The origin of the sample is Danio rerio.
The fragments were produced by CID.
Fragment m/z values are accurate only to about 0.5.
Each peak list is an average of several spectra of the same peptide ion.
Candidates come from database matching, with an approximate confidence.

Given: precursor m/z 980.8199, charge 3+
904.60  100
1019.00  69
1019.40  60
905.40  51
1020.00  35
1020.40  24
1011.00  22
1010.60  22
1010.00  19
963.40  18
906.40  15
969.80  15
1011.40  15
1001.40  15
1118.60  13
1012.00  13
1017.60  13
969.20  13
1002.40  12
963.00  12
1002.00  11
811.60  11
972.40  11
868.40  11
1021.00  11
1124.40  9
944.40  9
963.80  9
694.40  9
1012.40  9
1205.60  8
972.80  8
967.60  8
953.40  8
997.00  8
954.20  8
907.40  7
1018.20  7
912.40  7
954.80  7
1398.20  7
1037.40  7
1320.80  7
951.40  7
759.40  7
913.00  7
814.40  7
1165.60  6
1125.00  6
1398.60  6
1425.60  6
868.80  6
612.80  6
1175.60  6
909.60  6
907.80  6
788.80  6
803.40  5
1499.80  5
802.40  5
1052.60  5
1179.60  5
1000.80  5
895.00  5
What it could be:
1. HC[+57.0215]PQAMIC[+57.0215]IISNPVNSTIPITSEVMK: 90%
PTMs: carbamidomethylation on C2 and carbamidomethylation on C8 | Elemental formula: C125H210N34O39S4 | Theoretical neutral mass: 2939.4377 Da | Share of listed intensity explained: 38% | Order not shown by the fragments: H1-C8, S11-N12, P13-V14, P19-I20, T21-K26
Ion assignments:
904.60  100 (y8)
1019.00  69 (b18++)
1019.40  60 (?)
905.40  51 (y8 isotope)
1020.00  35 (?)
1020.40  24 (?)
1011.00  22 (?)
1010.60  22 (?)
1010.00  19 (b18-H2O++)
963.40  18 (?)
906.40  15 (?)
969.80  15 (?)
1011.40  15 (?)
1001.40  15 (?)
1118.60  13 (y10)
1012.00  13 (?)
1017.60  13 (y9)
969.20  13 (?)
1002.40  12 (?)
963.00  12 (?)
1002.00  11 (?)
811.60  11 (b14++)
972.40  11 (y18++)
868.40  11 (b15++)
1021.00  11 (?)
1124.40  9 (b20++)
944.40  9 (?)
963.80  9 (?)
694.40  9 (y6)
1012.40  9 (?)
1205.60  8 (y11)
972.80  8 (?)
967.60  8 (?)
953.40  8 (?)
997.00  8 (?)
954.20  8 (?)
907.40  7 (?)
1018.20  7 (?)
912.40  7 (?)
954.80  7 (?)
1398.20  7 (?)
1037.40  7 (?)
1320.80  7 (?)
951.40  7 (?)
759.40  7 (?)
913.00  7 (?)
814.40  7 (?)
1165.60  6 (?)
1125.00  6 (?)
1398.60  6 (?)
1425.60  6 (b12)
868.80  6 (?)
612.80  6 (b10++)
1175.60  6 (?)
909.60  6 (?)
907.80  6 (?)
788.80  6 (?)
803.40  5 (?)
1499.80  5 (?)
802.40  5 (?)
1052.60  5 (?)
1179.60  5 (?)
1000.80  5 (?)
895.00  5 (?)